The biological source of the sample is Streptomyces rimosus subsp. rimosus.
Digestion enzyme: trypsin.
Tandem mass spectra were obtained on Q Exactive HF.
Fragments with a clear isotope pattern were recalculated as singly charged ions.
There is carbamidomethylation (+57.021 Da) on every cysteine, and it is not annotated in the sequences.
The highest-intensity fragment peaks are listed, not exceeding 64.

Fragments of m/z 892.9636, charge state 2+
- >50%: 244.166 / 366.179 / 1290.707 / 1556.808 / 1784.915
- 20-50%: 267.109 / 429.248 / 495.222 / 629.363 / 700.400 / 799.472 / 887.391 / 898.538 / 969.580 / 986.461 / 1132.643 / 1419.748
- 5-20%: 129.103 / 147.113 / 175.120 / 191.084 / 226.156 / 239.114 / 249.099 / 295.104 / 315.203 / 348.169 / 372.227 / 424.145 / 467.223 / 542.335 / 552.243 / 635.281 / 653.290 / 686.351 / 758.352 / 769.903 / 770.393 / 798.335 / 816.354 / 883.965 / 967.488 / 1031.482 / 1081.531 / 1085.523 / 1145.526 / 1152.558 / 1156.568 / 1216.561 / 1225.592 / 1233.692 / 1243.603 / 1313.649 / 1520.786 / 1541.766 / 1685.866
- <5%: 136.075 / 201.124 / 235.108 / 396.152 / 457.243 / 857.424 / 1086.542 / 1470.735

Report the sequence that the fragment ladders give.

With m/z 892.9636 and charge 2+, the precursor has a neutral mass of 1783.913 Da.

y ions: C-terminus first, starting mass water plus a proton (19.018):
y1 147.113: +128.095 = K
y2 244.166: +97.053 = P
y3 315.203: +71.037 = A
y4 372.227: +57.024 = G
y5 429.248: +57.021 = G
y6 542.335: +113.087 = L/I
y7 629.363: +87.028 = S
y8 700.400: +71.037 = A
y9 799.472: +99.072 = V
y10 898.538: +99.066 = V
y11 969.580: +71.042 = A
y12 1132.643: +163.063 = Y
y13 1233.692: +101.049 = T
y14 1290.707: +57.015 = G
y15 1419.748: +129.041 = E
y16 1556.808: +137.060 = H
y17 1685.866: +129.058 = E
Gap between the last y ion and the whole peptide (MH+): 99.05 = V

We read the b series from the N-terminus, starting from a proton (1.007):
b? 366.179: +365.172 = residues not identified by this step
b? 495.222: +129.043 = E
b? 552.243: +57.021 = G
b? 653.290: +101.047 = T
b? 816.354: +163.064 = Y
b? 887.391: +71.037 = A
b? 986.461: +99.070 = V
b? 1085.523: +99.062 = V
b? 1156.568: +71.045 = A
b? 1243.603: +87.035 = S
b? 1470.735: +227.132 = perhaps A + R, or L/I + N, or Q + V (order unknown)
b? 1541.766: +71.031 = A
Final b -> MH+ less water: 225.14 = perhaps K + P (order unknown)

Peptide match VEHEGTYAVVASLGGAPK; calc. mass 1783.910 Da. Caveat: nothing in these steps tells L from I.

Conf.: 99%
Fragment assignments:
ion	m/z
y1-H2O	129.10
Imm-Y	136.08
y1	147.11
a2	201.12
y2-H2O	226.16
internal YA	235.11
internal EH-CO	239.11
y2	244.17
internal EH-H2O	249.10
internal EH	267.11
y3	315.20
b3-H2O	348.17
b3	366.18
y4	372.23
internal EHE	396.15
y5	429.25
b4	495.22
y6	542.34
b5	552.24
y7	629.36
b6-H2O	635.28
b6	653.29
y8	700.40
y16-H2O^2+	769.90
y16-NH3^2+	770.39
b7-H2O	798.34
y9	799.47
b7	816.35
precursor-H2O^2+	883.97
b8	887.39
y10	898.54
y11	969.58
b9	986.46
b10	1085.52
y12	1132.64
b11	1156.57
b12-H2O	1225.59
y13	1233.69
b12	1243.60
y14	1290.71
y15	1419.75
b15	1470.74
b16	1541.77
y16	1556.81
y17	1685.87
precursor	1784.92